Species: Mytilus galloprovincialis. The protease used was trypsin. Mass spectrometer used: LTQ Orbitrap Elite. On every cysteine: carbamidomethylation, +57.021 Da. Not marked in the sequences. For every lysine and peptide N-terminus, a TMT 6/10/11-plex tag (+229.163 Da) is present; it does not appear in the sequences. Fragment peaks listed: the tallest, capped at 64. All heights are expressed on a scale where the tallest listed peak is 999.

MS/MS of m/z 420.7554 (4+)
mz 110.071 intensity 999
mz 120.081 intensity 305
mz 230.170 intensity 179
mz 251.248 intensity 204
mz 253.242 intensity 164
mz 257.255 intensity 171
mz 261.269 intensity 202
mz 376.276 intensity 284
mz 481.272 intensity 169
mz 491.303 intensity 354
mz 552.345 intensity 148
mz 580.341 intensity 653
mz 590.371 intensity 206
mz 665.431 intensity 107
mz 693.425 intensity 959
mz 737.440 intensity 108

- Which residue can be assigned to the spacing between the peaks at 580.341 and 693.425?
  The match is leucine or isoleucine (L/I): gap 113.084, residue mass 113.084.

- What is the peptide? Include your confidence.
  * HGGVLHLFVDK	0.99

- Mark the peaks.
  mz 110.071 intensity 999 [imm(H)]
mz 120.081 intensity 305 [imm(F)]
mz 230.170 intensity 179 [cleaved tag]
mz 251.248 intensity 204 [unassigned]
mz 253.242 intensity 164 [unassigned]
mz 257.255 intensity 171 [unassigned]
mz 261.269 intensity 202 [unassigned]
mz 376.276 intensity 284 [y1]
mz 481.272 intensity 169 [b3]
mz 491.303 intensity 354 [y2]
mz 552.345 intensity 148 [a4]
mz 580.341 intensity 653 [b4]
mz 590.371 intensity 206 [y3]
mz 665.431 intensity 107 [a5]
mz 693.425 intensity 959 [b5]
mz 737.440 intensity 108 [y4]